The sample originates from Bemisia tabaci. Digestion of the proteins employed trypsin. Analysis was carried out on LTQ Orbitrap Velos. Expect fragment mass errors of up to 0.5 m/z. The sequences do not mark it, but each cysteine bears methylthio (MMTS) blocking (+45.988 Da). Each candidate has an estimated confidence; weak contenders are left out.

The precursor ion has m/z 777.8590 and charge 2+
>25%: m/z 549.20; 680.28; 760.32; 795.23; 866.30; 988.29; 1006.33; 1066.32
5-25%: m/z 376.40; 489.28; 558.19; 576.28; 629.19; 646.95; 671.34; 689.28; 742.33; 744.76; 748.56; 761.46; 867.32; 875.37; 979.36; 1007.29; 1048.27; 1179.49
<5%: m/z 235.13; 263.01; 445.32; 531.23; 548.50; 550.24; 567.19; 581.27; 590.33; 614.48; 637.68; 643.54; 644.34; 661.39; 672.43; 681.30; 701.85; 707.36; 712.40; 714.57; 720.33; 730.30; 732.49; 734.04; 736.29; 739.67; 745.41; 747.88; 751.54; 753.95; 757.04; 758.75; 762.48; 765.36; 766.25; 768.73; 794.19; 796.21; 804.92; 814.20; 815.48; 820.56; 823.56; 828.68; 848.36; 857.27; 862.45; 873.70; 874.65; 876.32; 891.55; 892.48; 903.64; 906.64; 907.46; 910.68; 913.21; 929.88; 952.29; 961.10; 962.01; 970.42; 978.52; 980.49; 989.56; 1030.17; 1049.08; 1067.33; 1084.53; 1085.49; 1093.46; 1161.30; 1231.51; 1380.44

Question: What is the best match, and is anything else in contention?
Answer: DFLLSLADMPQCR, probability 0.99

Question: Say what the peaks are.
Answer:
235.13,a2
263.01,b2
489.28,b4
549.20,y4
550.24,y4 iso1
558.19,b5-H2O
576.28,b5
590.33,y10^2+
661.39,a6
671.34,b6-H2O
672.43,b6-H2O iso1
680.28,y5
681.30,y5 iso1
689.28,b6
742.33,b7-H2O
760.32,b7
761.46,b7 iso1
795.23,y6
796.21,y6 iso1
866.30,y7
867.32,y7 iso1
875.37,b8
876.32,b8 iso1
979.36,y8
980.49,y8 iso1
988.29,b9-H2O
1006.33,b9
1007.29,b9 iso1
1066.32,y9
1067.33,y9 iso1
1179.49,y10

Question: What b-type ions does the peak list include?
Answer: b2, b4, b5, b6, b7, b8 and b9.

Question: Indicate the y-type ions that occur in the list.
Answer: y4, y5, y6, y7, y8, y9 and y10.